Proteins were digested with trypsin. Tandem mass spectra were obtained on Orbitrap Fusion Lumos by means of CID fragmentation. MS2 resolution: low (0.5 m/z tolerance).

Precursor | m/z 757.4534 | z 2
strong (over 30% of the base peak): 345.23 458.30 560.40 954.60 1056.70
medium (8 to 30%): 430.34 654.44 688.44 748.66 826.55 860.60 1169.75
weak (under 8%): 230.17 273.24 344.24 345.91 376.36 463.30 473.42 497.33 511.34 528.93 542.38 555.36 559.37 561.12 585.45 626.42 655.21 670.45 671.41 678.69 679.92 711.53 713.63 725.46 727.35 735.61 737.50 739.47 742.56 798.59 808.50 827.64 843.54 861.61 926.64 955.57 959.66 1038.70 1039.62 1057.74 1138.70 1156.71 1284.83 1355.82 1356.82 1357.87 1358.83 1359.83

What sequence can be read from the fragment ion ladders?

For precursor m/z 757.4534 and charge 2+: neutral mass 1512.892 Da.

y fragments, read from the C-terminus, starting with one water and one proton (19.018):
y1 376.36: +357.34 = K(+229.16)
y2 463.30: +86.94 = S
y3 560.40: +97.10 = P
y4 688.44: +128.04 = Q
y6 860.60: +172.16 = possibly A + T, or D + G (order not shown)
y7 959.66: +99.06 = V
y8 1056.70: +97.04 = P
y9 1169.75: +113.05 = L/I
Delta mass, final y ion to intact peptide (MH+): 344.15 = D with the terminal +229.16

b fragments, read from the N-terminus, starting with one proton (1.007):
b1 345.23: +344.22 = D with the terminal +229.16
b2 458.30: +113.07 = L/I
b3 555.36: +97.06 = P
b4 654.44: +99.08 = V
b6 826.55: +172.11 = possibly A + T, or D + G (order not shown)
b7 954.60: +128.05 = Q
b9 1138.70: +184.10 = possibly A + L/I, or P + S (order not shown)
Delta mass, final b ion to full peptide (MH+ minus water): 357.19 = K(+229.16)

The steps fix [TMT6plex]-DLPV(172.11 Da)QPSK[TMT6plex], where a mass stands for residues that they leave open. Any L could be I.

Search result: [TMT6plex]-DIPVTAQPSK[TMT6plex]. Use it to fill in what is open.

TA weighs 172.085, for the gap of 172.11.
Calculated mass 1512.892 Da; observed 1512.892 Da.

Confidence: 99%
Fragment ions: 345.23 is b1 | 376.36 is y1 | 430.34 is a2 | 458.30 is b2 | 463.30 is y2 | 555.36 is b3 | 560.40 is y3 | 626.42 is a4 | 654.44 is b4 | 670.45 is y4-H2O | 671.41 is y4-NH3 | 688.44 is y4 | 737.50 is b5-H2O | 748.66 is precursor-H2O 2+ | 808.50 is b6-H2O | 826.55 is b6 | 827.64 is b6 iso1 | 843.54 is y6-NH3 | 860.60 is y6 | 861.61 is y6 iso1 | 926.64 is a7 | 954.60 is b7 | 955.57 is b7 iso1 | 959.66 is y7 | 1038.70 is y8-H2O | 1056.70 is y8 | 1057.74 is y8 iso1 | 1138.70 is b9 | 1169.75 is y9